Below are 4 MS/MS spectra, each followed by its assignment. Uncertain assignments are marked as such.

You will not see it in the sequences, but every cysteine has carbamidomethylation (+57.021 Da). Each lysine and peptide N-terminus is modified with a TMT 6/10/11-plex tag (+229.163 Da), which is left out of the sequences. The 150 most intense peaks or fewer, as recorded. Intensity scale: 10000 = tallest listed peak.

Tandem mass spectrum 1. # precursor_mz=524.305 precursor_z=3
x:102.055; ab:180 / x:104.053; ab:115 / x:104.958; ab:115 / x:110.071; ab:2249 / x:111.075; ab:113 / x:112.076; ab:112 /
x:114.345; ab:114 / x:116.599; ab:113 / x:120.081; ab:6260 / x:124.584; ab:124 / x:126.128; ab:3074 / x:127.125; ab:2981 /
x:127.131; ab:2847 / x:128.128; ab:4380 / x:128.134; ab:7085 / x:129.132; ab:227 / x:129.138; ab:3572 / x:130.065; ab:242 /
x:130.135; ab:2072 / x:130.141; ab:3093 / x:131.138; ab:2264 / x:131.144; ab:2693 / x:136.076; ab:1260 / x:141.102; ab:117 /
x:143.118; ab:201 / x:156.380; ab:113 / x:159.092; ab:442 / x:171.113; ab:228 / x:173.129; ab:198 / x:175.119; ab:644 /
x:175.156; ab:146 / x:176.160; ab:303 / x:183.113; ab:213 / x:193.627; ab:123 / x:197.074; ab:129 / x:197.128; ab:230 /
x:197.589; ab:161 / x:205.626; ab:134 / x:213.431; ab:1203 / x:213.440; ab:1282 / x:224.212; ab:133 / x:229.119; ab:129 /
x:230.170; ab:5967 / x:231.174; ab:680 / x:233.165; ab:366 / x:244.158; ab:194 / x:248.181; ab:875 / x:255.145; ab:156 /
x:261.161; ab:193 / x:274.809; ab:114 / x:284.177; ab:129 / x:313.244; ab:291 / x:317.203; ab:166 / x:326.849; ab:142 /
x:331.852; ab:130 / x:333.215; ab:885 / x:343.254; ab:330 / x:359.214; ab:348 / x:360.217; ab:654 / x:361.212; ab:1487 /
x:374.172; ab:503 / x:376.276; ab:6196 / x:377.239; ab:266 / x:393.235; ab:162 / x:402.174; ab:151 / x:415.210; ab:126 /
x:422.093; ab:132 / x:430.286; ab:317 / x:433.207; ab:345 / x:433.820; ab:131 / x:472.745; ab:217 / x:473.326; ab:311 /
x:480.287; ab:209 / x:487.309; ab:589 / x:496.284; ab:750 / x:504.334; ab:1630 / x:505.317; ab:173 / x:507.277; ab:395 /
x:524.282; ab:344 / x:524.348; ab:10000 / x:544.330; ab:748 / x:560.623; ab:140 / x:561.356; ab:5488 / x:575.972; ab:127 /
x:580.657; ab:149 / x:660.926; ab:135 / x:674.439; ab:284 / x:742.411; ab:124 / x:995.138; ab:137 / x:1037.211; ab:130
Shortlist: none found

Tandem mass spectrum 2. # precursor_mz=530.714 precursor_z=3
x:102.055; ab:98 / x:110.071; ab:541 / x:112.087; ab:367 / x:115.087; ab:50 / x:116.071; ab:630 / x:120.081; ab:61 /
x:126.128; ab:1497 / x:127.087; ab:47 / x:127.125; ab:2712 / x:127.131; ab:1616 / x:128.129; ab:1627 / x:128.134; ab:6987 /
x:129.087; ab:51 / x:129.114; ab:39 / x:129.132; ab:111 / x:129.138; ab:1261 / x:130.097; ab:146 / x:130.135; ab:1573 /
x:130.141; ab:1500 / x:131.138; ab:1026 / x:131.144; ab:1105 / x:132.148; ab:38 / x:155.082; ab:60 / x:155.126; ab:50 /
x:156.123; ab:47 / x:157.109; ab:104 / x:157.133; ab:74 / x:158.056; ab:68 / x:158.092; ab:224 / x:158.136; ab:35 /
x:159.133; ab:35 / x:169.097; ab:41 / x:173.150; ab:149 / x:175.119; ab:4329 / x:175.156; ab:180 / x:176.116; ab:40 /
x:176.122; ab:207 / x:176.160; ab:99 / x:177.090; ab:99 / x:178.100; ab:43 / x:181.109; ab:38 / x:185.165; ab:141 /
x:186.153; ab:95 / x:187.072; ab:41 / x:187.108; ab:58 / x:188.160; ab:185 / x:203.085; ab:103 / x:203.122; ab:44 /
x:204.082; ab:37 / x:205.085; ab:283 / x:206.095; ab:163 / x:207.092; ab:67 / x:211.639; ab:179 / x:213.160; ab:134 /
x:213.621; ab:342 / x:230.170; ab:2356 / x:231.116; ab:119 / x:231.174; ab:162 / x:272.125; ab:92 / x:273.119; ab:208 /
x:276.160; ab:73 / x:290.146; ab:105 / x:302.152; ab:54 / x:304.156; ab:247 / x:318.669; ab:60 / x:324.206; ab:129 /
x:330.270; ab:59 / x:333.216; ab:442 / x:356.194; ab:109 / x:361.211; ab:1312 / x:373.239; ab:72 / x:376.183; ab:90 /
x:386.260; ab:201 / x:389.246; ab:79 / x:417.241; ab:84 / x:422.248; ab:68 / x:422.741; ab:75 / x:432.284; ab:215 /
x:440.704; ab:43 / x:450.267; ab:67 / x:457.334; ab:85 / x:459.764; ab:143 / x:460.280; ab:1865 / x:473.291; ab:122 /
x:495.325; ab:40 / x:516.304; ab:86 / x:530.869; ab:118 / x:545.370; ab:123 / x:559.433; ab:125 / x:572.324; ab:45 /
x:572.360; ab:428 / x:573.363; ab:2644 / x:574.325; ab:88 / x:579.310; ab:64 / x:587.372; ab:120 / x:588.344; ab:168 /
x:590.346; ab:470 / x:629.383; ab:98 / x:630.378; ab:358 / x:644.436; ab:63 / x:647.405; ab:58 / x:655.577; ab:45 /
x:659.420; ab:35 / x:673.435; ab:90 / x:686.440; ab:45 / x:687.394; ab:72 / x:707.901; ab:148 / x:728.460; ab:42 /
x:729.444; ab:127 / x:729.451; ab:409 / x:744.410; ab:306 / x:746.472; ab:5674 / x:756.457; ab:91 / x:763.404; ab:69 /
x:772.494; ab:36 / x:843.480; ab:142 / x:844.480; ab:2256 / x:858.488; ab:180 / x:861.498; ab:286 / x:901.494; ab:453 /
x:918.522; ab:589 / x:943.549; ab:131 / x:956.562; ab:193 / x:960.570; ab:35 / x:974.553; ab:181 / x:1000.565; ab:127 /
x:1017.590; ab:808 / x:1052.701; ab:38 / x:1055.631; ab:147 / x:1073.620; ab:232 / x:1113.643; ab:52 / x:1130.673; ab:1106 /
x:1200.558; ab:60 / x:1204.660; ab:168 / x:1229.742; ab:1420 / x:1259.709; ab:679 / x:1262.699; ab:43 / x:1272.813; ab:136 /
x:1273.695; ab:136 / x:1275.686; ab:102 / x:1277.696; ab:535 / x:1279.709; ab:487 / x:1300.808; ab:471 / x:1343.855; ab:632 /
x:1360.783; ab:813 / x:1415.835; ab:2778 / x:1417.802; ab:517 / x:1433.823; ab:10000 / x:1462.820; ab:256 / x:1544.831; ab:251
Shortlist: unassigned

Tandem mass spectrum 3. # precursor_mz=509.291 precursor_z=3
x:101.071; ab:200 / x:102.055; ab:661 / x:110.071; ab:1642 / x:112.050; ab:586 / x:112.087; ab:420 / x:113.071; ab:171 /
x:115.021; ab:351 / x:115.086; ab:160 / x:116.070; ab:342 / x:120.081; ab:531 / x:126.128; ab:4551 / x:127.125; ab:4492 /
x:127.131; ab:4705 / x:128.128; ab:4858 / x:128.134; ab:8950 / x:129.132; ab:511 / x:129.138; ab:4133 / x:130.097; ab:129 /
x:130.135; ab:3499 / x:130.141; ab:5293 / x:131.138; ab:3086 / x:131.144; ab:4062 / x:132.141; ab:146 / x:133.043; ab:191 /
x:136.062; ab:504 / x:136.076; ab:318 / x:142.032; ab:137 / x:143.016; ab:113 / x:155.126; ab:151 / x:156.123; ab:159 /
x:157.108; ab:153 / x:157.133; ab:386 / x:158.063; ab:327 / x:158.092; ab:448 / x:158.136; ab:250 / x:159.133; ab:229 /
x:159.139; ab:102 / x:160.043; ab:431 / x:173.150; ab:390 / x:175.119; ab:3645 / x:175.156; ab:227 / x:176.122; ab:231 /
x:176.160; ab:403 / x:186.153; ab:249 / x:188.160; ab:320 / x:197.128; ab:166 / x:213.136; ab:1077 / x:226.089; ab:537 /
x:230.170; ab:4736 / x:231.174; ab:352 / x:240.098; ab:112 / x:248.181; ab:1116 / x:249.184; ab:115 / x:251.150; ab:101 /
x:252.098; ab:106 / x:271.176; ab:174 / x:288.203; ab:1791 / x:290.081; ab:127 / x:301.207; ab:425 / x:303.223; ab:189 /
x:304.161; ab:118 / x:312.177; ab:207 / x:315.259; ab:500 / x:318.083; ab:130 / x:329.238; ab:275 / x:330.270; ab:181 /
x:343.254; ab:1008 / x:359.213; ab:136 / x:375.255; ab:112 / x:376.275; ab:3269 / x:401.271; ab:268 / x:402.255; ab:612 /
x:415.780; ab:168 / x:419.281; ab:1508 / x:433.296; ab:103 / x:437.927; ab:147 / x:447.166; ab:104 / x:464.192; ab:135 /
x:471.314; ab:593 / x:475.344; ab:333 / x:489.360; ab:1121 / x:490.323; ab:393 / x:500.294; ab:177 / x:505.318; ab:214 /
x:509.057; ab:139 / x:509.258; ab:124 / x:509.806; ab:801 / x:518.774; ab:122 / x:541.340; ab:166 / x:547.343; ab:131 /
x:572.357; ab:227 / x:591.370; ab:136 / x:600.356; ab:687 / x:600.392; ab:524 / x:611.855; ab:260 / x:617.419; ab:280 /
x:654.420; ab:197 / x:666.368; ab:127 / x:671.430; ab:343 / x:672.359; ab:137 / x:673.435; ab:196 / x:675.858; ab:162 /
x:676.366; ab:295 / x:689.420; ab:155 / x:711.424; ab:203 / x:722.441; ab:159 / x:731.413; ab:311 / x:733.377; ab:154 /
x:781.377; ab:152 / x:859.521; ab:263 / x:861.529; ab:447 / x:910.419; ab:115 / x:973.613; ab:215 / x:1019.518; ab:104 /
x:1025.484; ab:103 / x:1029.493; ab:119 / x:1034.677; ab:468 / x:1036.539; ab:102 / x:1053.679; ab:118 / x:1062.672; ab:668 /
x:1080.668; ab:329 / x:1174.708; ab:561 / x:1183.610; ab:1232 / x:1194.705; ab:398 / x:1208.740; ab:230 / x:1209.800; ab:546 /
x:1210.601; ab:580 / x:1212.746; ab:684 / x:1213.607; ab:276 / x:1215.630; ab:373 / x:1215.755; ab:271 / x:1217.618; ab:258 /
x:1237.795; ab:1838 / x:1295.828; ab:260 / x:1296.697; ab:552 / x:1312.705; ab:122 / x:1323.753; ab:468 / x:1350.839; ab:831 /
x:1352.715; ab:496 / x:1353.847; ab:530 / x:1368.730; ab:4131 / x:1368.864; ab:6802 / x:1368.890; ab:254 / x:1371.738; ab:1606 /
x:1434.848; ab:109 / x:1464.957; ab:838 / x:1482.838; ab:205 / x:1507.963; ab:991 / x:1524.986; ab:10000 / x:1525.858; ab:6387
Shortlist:
* IFTNKCER (prob. 0.60)
Fragment annotation:
102.055 → imm E
112.087 → imm R-NH3
120.081 → imm F
126.128 → reporter ion
127.125 → reporter ion
127.131 → reporter ion
128.128 → reporter ion
128.134 → reporter ion
129.132 → reporter ion
129.138 → reporter ion
130.135 → reporter ion
130.141 → reporter ion
131.138 → reporter ion
131.144 → reporter ion
132.141 → reporter ion isotope
133.043 → imm C(cam)
157.108 → y1-H2O
158.092 → y1-NH3
175.119 → y1
176.122 → y1 isotope
230.170 → whole tag
231.174 → whole tag isotope
304.161 → y2
315.259 → a1
343.254 → b1
447.166 → y3-NH3
464.192 → y3
490.323 → b2
518.774 → y6++
591.370 → b3
611.855 → b6++
1019.518 → y6-NH3
1034.677 → a5
1036.539 → y6
1062.672 → b5
1183.610 → y7
1525.858 → prec

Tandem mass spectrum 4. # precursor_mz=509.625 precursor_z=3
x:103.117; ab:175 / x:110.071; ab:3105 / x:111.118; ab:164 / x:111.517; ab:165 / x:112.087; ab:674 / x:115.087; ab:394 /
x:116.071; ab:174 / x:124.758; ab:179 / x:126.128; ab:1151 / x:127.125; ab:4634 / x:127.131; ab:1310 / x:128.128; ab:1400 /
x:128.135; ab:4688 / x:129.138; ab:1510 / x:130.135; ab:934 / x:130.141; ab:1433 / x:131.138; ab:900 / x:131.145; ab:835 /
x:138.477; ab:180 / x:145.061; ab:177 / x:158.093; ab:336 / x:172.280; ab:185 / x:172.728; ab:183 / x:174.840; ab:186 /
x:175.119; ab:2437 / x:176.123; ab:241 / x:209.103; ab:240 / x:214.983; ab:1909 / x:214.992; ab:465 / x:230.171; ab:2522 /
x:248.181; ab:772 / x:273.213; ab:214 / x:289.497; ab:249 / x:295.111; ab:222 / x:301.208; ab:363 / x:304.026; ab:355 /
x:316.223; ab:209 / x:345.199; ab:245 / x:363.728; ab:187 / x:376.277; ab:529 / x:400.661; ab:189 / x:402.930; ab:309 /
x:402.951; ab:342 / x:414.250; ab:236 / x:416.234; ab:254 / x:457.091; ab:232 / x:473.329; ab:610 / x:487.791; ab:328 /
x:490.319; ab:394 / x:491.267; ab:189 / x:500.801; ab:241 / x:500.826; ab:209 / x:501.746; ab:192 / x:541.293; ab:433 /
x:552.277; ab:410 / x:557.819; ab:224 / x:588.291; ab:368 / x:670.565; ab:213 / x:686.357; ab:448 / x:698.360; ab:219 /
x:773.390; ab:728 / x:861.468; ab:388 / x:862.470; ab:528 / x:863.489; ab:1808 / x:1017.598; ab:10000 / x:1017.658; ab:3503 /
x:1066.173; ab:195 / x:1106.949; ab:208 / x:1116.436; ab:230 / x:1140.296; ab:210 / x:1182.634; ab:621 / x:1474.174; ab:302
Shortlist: unknown

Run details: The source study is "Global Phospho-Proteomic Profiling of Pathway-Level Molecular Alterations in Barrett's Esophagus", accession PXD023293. Species: Homo sapiens. Digestion of the proteins employed trypsin. The mass spectrometer used for acquisition was Q Exactive HF-X. These are deconvoluted peaks, so an ion of higher charge, the precursor included, can appear at its 1+ m/z.